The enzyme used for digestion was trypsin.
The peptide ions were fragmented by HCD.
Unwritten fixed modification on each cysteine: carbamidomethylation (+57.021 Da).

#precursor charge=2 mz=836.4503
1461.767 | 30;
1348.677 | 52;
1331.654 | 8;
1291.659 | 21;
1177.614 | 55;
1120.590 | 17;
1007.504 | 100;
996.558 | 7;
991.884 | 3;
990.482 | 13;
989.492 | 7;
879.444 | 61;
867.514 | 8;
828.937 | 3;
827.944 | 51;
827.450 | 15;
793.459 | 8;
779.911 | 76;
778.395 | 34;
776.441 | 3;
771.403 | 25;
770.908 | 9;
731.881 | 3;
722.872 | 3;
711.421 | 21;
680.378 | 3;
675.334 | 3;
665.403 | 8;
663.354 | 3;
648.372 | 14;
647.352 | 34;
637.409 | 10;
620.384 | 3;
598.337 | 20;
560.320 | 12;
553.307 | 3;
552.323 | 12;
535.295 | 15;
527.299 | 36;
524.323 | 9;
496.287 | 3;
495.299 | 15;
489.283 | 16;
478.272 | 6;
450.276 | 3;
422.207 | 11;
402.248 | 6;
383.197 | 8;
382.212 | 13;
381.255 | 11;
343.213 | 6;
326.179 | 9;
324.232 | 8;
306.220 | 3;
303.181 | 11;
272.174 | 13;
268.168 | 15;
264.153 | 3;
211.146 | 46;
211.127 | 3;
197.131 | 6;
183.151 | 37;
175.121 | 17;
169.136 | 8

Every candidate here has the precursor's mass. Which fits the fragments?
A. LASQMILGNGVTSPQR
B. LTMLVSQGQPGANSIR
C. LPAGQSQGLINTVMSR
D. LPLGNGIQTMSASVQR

The answer is D.

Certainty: very strong, 99%
Identified fragments: y9 (1007.50); y15(2+) (779.91); y8 (879.44); y11 (1177.61); y13 (1348.68); precursor-17(2+) (827.94); b2 (211.15); a2 (183.15); y7 (778.40); y6 (647.35); y14 (1461.77); y15-17(2+) (771.40); y12 (1291.66); y1 (175.12); y10 (1120.59); y4 (489.28); internal PLG (268.17); b6-17 (535.30); precursor-18(2+) (827.45); b5 (495.30); b7-17 (648.37); y9-17 (990.48); internal PLGN (382.21); y5 (560.32); b6 (552.32); b4 (381.26); y2 (303.18); a7 (637.41); a6 (524.32); y15-18(2+) (770.91); y13-17 (1331.65); b7 (665.40); b3 (324.23); b8 (793.46); y9-18 (989.49); y3 (402.25); b5-17 (478.27); y14-17(2+) (722.87); b3-18 (306.22); b8-17 (776.44)